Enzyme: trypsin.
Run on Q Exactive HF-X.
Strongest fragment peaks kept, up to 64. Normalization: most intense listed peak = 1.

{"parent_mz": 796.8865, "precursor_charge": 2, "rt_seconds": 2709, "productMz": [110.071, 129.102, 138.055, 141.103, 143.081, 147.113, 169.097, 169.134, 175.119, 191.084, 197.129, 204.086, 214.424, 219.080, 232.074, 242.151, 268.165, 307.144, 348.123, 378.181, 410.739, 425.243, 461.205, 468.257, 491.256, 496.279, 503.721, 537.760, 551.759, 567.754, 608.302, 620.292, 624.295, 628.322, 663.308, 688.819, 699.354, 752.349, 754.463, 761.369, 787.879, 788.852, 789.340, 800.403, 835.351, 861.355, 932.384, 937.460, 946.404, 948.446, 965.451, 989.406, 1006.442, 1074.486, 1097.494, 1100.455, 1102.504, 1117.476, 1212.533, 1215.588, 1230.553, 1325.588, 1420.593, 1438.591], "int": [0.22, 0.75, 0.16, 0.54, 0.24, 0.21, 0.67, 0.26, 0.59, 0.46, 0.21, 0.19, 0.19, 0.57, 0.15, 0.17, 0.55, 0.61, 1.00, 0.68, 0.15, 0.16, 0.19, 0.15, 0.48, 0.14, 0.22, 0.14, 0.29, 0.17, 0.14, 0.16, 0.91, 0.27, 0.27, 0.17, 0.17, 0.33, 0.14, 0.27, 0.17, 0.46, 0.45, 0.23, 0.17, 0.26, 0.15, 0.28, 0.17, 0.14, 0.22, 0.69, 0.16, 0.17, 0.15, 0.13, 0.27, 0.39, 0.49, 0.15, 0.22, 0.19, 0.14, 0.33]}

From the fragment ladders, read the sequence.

The precursor at m/z 796.8865 with charge 2+ has a neutral mass of 1591.758 Da.

The y-ion series, read from the C-terminus, with a start of 19.018 (water plus a proton):
y1 147.113: +128.095 = K
y2 307.144: +160.031 = C(+57.02)
y3 378.181: +71.037 = A
y4 491.256: +113.075 = L/I
y5 628.322: +137.066 = H
y6 699.354: +71.032 = A
y7 800.403: +101.049 = T
y8 937.460: +137.057 = H
y9 1097.494: +160.034 = C(+57.02)
y10 1212.533: +115.039 = D
Difference between MH+ and the last y ion: 380.23 = residues left unassigned

b series, reading in from the N-terminus, initial value a proton (1.007):
b2 169.097: +168.090 = a gap that fits A + P (order open)
b3 268.165: +99.068 = V
b5 496.279: +228.114 = a gap that fits D + L/I, or E + V (order open)
b 965.451: +469.172 = residues left unassigned
b 1102.504: +137.053 = H
b 1215.588: +113.084 = L/I
Difference between MH+ less water and the last b ion: 359.17 = residues left unassigned

Across the two ladders, b 268.165 to the complement of y 1212.533: 113.08 = L/I

So far the sequence reads [168.090 Da]VLDC(+57.02)HTAHLAC(+57.02)K, with masses in place of the unread parts. I and L are not distinguished.

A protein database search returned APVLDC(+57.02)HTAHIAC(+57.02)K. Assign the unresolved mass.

168.090 = AP (calculated 168.090)
Whole peptide: calculated 1591.760 Da, measured 1591.758.

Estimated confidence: 0.99
Ion assignments: 147.113 y1, 307.144 y2, 378.181 y3, 491.256 y4, 628.322 y5, 699.354 y6, 800.403 y7, 937.460 y8, 1097.494 y9, 1212.533 y10, 1325.588 y11, 663.308 y11(2+), 761.369 y13(2+), 169.097 b2, 268.165 b3, 496.279 b5, 965.451 b9, 1102.504 b10, 551.759 b10(2+), 1215.588 b11, 608.302 b11(2+), 129.102 y1-H2O, 752.349 y13-H2O(2+), 141.103 a2, 787.879 p-H2O(2+), 169.134 int(PV-CO), 197.129 int(PV), 232.074 int(AC(+57.02)), 110.071 Imm-H